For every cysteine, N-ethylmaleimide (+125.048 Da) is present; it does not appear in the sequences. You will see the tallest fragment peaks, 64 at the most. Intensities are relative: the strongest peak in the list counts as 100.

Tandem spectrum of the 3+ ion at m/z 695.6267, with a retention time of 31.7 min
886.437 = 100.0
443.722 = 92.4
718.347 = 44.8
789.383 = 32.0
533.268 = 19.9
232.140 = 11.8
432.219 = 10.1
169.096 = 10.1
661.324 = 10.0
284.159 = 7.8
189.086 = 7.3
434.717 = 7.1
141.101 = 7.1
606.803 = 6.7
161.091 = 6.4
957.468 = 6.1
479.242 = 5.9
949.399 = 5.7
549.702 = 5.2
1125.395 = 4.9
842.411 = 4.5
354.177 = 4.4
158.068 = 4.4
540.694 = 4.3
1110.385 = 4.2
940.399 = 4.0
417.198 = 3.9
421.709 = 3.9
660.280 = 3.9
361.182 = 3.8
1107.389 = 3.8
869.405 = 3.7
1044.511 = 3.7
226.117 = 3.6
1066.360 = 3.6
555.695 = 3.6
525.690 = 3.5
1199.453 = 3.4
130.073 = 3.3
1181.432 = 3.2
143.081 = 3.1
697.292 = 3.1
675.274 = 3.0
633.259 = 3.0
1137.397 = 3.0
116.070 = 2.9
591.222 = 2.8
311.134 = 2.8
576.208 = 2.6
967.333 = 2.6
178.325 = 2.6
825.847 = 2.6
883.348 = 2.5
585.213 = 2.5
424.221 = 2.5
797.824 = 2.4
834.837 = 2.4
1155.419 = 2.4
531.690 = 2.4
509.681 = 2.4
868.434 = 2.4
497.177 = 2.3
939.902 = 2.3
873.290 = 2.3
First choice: not identified
Measured neutral mass: 2083.858 Da

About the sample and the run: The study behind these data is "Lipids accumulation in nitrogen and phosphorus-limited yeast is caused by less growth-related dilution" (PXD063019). Organisms in this study: Yarrowia lipolytica and Rhodotorula toruloides. Recorded for this sample: strain: IFO0880; material: cells; method: label-free data-dependent acquisition, Orbitrap Fusion Lumos. Proteolysis was carried out with trypsin. Precursors were fragmented using HCD.